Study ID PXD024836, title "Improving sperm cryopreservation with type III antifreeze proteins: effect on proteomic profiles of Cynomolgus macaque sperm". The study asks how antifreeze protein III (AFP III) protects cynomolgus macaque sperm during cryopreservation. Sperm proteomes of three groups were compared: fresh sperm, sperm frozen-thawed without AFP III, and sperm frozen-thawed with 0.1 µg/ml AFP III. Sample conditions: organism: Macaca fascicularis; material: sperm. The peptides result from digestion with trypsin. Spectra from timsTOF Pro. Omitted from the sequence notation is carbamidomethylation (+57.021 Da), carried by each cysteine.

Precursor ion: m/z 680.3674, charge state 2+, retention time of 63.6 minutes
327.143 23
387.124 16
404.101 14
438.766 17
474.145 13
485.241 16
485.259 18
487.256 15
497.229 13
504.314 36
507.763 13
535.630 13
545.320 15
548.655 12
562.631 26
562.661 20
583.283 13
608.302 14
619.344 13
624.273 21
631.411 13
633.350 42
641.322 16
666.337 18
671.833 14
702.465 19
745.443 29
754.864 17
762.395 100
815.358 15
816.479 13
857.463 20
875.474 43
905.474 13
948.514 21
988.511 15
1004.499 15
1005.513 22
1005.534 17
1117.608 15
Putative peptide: ELLEIEEPLFK (prob. 99%)
Theoretical neutral mass: 1358.7333 Da
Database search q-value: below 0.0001
Measured neutral mass: 1358.720 Da
Order not fixed by the main ion series: E1-L2, L3-E4, P8-K11
Labelled peaks: 504.31 is y4; 633.35 is y5 +E; 762.40 is y6 +E; 875.47 is y7 +I; 1117.61 is y9 +LE; 485.26 is b4; 857.46 is y7-H2O